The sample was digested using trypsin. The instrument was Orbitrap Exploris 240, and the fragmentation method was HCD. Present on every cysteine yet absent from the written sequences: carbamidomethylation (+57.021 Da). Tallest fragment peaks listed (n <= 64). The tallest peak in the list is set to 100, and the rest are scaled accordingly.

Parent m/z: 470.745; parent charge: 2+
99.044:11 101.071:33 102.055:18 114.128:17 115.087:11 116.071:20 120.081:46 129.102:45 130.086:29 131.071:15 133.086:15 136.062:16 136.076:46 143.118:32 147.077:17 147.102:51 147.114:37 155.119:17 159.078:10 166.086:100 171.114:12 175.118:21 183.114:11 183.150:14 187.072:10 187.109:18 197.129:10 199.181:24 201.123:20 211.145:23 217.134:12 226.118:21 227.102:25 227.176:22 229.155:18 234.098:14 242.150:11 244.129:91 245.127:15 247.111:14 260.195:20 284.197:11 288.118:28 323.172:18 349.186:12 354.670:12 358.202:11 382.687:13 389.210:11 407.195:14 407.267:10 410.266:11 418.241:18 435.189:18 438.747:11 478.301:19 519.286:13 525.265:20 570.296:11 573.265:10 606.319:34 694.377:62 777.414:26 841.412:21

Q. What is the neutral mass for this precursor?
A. Taking the proton mass 1.00728 off the m/z and then multiplying by 2 gives 939.475 Da.

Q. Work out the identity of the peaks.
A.
y1 +K: 147.114
y2 +I: 260.195
y3 +F: 407.267
y4 +A: 478.301
y6 +SE: 694.377
y7 +M[+15.9949]: 841.412
b2 +VM[+15.9949]: 247.111
y1-H2O: 129.102
y1-NH3: 130.086
y7-CH4SO: 777.414
b2-CH4SO: 183.114
precursor-CH4SO++: 438.747
imm. E: 102.055
imm. F: 120.081

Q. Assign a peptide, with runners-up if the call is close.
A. {"VM[+15.9949]SEAFIK": "99%"}
Looks chimeric with: ADSKGNYASTGVSR, charge 3, m/z 471.56; its peaks: y1 175.118, b2 187.072, y4 418.241, y5 519.286, b6 573.265, y6 606.319